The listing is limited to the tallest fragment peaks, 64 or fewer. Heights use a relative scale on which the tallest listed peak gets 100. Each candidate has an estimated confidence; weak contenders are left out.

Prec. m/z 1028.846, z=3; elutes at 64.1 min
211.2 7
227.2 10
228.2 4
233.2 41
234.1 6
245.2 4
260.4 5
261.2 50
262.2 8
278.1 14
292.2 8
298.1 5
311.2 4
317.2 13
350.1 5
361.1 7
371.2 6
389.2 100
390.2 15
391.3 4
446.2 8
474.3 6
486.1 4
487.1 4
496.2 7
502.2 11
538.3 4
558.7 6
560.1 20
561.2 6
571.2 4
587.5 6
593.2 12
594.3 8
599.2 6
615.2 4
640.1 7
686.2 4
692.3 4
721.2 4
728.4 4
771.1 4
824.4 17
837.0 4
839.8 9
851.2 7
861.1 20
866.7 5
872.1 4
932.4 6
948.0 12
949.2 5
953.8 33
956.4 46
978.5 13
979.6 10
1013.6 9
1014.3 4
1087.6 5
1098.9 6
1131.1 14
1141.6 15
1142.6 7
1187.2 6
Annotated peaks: 317.2 -> y3; 446.2 -> y4; 593.2 -> y5; 978.5 -> y9; 1141.6 -> y10; 771.1 -> y13 2+; 872.1 -> y15 2+; 956.4 -> y17 2+; 1013.6 -> y18 2+; 1187.2 -> y21 2+; 824.4 -> y22 3+; 953.8 -> y25 3+; 227.2 -> b2; 979.6 -> y9 M+1; 1142.6 -> y10 M+1
Proposed peptide: IIPYQPLSM[+15.9949]DPAAMVYHYGQTVFEGLK (prob. 98%)
PTMs: oxidation on M9
Elemental formula: C143H214N32O40S2
Monoisotopic mass: 3083.5137 Da
Bonds covered: 12 of 26
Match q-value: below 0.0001
From protein: Branched-chain-amino-acid aminotransferase 2 (ilvK, P39576)
Species: Bacillus subtilis
Neutral mass: 3083.516 Da
Order not shown by the fragments: P3-Q5, L7-M9, P11-A12, A13-M14, V15-H17, G19-V22, G25-K27

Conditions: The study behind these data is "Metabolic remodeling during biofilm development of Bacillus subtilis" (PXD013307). The material is from Bacillus subtilis subsp. subtilis NCIB 3610 = ATCC 6051 = DSM 10. Experimental condition: strain: NCIB 3610; material: pellicle biofilm cells; time: 28 h. The digesting enzyme was trypsin. Ion dissociation was performed by HCD. Expect fragment mass errors of up to 0.5 m/z.